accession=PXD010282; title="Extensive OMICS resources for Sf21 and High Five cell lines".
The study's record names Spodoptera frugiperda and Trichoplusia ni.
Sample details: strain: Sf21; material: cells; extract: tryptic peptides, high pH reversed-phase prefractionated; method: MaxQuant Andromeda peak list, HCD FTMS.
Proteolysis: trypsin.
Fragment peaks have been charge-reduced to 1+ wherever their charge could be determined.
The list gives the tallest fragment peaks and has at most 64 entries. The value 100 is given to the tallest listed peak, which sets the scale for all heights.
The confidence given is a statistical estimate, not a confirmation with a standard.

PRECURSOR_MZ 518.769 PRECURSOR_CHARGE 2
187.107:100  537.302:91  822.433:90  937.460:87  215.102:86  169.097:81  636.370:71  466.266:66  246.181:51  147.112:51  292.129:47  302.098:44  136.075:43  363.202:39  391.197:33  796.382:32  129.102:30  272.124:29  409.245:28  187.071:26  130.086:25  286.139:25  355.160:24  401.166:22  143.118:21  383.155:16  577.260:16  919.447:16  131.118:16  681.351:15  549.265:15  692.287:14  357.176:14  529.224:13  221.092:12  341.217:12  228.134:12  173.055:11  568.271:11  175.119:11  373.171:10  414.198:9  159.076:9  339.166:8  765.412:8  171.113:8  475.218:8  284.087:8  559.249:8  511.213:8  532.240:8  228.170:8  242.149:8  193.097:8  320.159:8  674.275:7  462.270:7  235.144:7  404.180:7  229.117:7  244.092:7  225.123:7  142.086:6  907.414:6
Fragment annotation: 147.11: y1; 246.18: y2; 409.25: y3; 466.27: y4; 537.30: y5; 636.37: y6; 765.41: y7; 822.43: y8; 937.46: y9; 215.10: b2; 272.12: b3; 401.17: b4; 129.10: y1-18; 130.09: y1-17; 228.17: y2-18; 919.45: y9-18; 383.16: b4-18; 187.11: a2; 373.17: a4; 143.12: int(VA-28); 159.08: int(GE-28); 171.11: int(VA); 173.06: int(DG); 187.07: int(GE); 193.10: int(GY-28); 221.09: int(GY); 228.13: int(VAG); 229.12: int(EV); 284.09: int(DGE-18); 286.14: int(GEV); 292.13: int(AGY); 302.10: int(DGE); 320.16: int(GYV); 357.18: int(GEVA); 391.20: int(VAGY); 136.08: immonium Y
Proposed sequence: VDGEVAGYVK - near certain, 99%
Formula: C46H73N11O16
Theoretical neutral mass: 1035.5237 Da
Cleavages seen: 9 of 9
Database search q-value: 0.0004
Precursor neutral mass: 1035.523 Da
Residues the ladder does not order: none